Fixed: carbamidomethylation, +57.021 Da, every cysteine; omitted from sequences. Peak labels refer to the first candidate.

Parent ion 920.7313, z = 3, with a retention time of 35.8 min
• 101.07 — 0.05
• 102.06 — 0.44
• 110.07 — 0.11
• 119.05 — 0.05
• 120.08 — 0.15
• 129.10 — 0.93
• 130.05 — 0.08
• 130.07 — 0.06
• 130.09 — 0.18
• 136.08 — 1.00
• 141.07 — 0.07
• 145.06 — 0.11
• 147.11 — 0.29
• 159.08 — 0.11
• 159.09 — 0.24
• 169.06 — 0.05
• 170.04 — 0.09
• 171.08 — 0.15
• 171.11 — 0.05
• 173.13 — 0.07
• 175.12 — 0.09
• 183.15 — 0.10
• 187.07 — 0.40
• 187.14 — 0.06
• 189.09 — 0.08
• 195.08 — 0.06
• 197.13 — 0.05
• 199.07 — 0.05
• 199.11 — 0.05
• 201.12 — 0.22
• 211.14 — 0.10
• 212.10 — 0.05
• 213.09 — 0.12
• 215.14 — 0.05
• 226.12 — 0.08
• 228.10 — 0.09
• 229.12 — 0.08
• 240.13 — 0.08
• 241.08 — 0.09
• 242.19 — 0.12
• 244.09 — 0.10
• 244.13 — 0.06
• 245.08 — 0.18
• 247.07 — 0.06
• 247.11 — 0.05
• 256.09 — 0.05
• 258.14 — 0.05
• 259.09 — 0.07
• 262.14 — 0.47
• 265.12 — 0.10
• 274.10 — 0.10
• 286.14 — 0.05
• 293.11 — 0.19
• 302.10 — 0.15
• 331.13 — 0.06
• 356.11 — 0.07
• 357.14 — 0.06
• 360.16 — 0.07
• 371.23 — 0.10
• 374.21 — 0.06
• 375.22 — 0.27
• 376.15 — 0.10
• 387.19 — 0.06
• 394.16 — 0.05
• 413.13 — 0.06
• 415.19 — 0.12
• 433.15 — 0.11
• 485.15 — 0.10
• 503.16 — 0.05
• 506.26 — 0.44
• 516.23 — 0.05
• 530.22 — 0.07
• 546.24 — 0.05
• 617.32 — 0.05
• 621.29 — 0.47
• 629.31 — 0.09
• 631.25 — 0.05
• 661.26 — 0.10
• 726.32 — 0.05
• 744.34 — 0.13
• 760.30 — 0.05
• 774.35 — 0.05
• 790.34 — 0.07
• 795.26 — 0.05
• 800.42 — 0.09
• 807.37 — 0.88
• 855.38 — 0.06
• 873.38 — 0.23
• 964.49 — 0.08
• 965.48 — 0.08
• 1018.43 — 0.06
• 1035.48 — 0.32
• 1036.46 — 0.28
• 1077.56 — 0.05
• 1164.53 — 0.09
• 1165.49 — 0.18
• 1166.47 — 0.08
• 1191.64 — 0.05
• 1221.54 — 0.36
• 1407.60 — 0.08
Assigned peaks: 102.06 is E immonium, 129.10 is y1-H2O, 130.09 is y1-NH3, 136.08 is Y immonium, 145.06 is int(SG), 147.11 is y1, 159.08 is int(GE-CO), 159.09 is W immonium, 169.06 is int(GE-H2O), 171.08 is int(TS-H2O), 187.07 is int(GE), 189.09 is int(TS), 201.12 is int(DI-CO), 229.12 is int(DI), 240.13 is int(KE-H2O), 241.08 is int(EE-H2O), 242.19 is b2, 244.09 is int(GEG), 244.13 is y2-H2O, 245.08 is int(ED), 247.07 is int(DM), 256.09 is int(SGE-H2O), 258.14 is int(KE), 259.09 is int(EE), 262.14 is y2, 265.12 is int(EY-CO), 274.10 is int(SGE), 293.11 is int(EY), 331.13 is int(SGEG), 360.16 is int(DML), 371.23 is b3, 375.22 is y3, 376.15 is int(YET-H2O), 387.19 is int(KEE), 394.16 is int(YET), 433.15 is int(WDM), 503.16 is int(EEED), 506.26 is y4, 516.23 is int(KEEE), 530.22 is int(DIWD), 546.24 is int(IWDM), 621.29 is y5, 629.31 is b5, 744.34 is b6, 790.34 is y6-NH3, 807.37 is y6, 855.38 is b7-H2O, 873.38 is b7, 1018.43 is b8-H2O, 1035.48 is y8, 1164.53 is y9, 1165.49 is b9, 1221.54 is y10, 1407.60 is y12
Leading candidate: LKEEEDEYETSGEGQ(+0.98)DIWDMLDK (prob. 95%)
PTMs: deamidation on Q15; Precursor error: +2.8 ppm; Bond coverage: 16 of 22; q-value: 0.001; Protein's organism: Homo sapiens; Neutral mass: 2759.172 Da

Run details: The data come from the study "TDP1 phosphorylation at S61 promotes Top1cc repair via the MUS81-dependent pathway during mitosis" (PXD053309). Organism: Homo sapiens. The peptides result from digestion with trypsin. Tandem mass spectra were obtained on Q Exactive by means of HCD fragmentation.